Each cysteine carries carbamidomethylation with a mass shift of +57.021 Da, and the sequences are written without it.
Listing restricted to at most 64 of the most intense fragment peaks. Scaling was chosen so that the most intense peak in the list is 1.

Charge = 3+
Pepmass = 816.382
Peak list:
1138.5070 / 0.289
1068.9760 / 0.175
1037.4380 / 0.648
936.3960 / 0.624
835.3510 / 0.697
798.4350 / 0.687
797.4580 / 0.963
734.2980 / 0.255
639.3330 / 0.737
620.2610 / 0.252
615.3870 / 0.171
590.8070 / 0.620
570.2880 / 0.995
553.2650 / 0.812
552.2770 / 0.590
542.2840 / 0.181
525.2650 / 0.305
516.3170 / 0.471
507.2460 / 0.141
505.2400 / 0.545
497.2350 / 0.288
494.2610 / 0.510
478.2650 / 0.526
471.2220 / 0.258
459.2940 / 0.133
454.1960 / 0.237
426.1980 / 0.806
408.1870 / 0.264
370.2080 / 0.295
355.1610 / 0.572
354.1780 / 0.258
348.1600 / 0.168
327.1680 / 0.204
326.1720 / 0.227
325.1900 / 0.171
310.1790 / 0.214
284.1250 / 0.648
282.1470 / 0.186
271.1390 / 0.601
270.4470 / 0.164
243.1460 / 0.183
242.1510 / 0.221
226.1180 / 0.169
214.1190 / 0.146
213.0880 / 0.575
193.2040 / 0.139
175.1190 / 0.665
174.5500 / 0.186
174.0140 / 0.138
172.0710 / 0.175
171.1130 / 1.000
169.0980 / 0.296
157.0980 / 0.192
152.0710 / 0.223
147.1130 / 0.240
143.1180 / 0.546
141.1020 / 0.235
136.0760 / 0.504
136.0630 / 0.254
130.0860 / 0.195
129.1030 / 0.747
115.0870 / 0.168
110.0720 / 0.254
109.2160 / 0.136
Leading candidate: AVAPDAAAPAGQSTTTTTTNDNSER (90%)
Formula: C97H159N31O43
Monoisotopic mass: 2446.1208 Da
Backbone bonds with an ion: 11 of 24
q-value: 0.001
Organism: Neurospora crassa
Measured neutral mass: 2446.124 Da
Order not fixed by the main ion series: A1-V2, P4-A6, A7-T15, N22-E24
Fragment ions:
171.1130 b2
426.1980 int(PDAAA)
835.3510 y7
175.1190 y1
1037.4380 y9
284.1250 int(APD)
936.3960 y8
355.1610 int(APDA)
143.1180 a2
505.2400 y4
525.2650 b6
1138.5070 y10
354.1780 int(PAGQ)
734.2980 y6
620.2610 y5
242.1510 b3
226.1180 int(PAG)
214.1190 int(AAA)

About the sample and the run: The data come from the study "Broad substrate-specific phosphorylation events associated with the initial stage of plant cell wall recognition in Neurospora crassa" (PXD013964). The biological material was derived from Neurospora crassa. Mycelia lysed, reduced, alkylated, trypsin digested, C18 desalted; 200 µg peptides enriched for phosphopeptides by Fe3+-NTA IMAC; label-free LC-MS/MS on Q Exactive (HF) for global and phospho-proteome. Recorded for this sample: strain: FGSC 2489; genotype: wild type; medium: Vogel's salts, pre-grown on 2% sucrose; treatment: cellobiose; dose: 0.5%; time: 2 minute. The protease here was trypsin.